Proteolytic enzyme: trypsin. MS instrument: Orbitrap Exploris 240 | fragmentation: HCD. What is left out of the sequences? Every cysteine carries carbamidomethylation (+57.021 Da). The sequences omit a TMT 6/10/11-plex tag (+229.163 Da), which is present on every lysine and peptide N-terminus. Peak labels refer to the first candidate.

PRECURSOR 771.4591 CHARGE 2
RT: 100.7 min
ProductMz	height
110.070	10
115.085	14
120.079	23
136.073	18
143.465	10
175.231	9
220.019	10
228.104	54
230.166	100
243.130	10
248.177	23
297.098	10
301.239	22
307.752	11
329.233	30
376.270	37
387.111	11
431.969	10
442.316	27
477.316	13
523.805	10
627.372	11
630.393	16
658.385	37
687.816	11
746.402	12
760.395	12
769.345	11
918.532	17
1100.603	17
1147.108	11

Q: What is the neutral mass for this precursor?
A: 1540.904 Da; that is (m/z − 1.00728) times 2.

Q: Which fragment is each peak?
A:
imm F	120.08
intact tag	230.17
a1	301.24
b1	329.23
y1	376.27
b2	442.32
y2	477.32
a4	630.39
b4	658.39
b6	918.53
y7	1100.60

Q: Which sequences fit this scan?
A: VISELFFTK
Estimated probability: 99%
Runners-up: -